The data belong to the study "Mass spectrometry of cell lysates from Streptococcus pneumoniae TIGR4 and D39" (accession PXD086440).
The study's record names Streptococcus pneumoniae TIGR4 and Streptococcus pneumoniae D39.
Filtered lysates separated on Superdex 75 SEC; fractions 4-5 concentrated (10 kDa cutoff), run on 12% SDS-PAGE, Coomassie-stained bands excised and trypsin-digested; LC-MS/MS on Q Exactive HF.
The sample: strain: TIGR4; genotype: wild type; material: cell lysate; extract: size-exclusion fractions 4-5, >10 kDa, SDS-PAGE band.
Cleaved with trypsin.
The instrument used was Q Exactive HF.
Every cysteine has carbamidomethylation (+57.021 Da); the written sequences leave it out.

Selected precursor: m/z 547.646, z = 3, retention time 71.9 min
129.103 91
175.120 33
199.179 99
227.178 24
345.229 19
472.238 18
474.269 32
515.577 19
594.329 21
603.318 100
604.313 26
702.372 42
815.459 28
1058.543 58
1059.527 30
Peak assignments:
175.120 y1
345.229 y3
474.269 y4
603.318 y5
702.372 y6
815.459 y7
1058.543 y9
227.178 b2
199.179 a2
Best candidate: LIDLKDQLVEEAVR, 0.99
PTMs: none
Monoisotopic mass: 1639.9145 Da
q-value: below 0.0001
Protein: Galactose-1-phosphate uridylyltransferase 2 (galT2, Q97NZ7)
Location: 47-60
Taxon: Streptococcus pneumoniae
Observed mass: 1639.916 Da
Residues the ladder does not order: D3-K5, D6-Q7, A12-V13